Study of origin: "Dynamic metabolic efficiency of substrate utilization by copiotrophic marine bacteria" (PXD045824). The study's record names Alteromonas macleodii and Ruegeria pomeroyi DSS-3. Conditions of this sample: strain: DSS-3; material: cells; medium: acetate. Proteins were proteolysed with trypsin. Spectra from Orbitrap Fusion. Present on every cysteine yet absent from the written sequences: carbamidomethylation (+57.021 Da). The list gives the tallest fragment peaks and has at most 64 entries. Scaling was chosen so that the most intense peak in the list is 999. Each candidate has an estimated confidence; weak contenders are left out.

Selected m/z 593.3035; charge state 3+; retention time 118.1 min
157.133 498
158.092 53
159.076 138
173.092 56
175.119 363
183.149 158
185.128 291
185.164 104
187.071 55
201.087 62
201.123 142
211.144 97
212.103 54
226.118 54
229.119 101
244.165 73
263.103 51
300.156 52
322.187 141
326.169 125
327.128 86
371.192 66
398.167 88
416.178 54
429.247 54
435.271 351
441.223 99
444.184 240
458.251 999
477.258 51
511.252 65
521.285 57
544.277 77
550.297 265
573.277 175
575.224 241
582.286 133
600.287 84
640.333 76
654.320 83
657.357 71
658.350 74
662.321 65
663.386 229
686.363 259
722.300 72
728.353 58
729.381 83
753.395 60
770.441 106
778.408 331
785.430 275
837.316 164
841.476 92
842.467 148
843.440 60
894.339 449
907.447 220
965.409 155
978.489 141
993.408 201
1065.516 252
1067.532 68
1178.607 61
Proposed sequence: ALADAGTISAEDLDLFR
Assignment confidence: confident, 99%
Alternatives: none in contention
Molecular formula: C77H124N20O28; Calculated monoisotopic mass: 1776.8894 Da; Matched intensity: 36%; Bonds covered: 13 of 16; From protein: AMP nucleosidase (SPO3342, Q5LN70); Neutral mass: 1776.889 Da; Order not shown by the fragments: A1-L2, A3-D4, A5-G6
Fragment matches: 175.119 -> y1, 322.187 -> y2, 435.271 -> y3, 550.297 -> y4, 663.386 -> y5, 778.408 -> y6, 907.447 -> y7, 978.489 -> y8, 1065.516 -> y9, 1178.607 -> y10, 640.333 -> y11++, 185.128 -> b2, 371.192 -> b4, 158.092 -> y1-NH3, 582.286 -> b7-H2O, 157.133 -> a2, 300.156 -> int. LAD
Another precursor seems to contribute: RGDDMFDGVVLDPWR (3+), giving 444.184 -> b4, 458.251 -> y3, 573.277 -> y4, 575.224 -> b5, 686.363 -> y5, 785.430 -> y6, 837.316 -> b7, 894.339 -> b8, 993.408 -> b9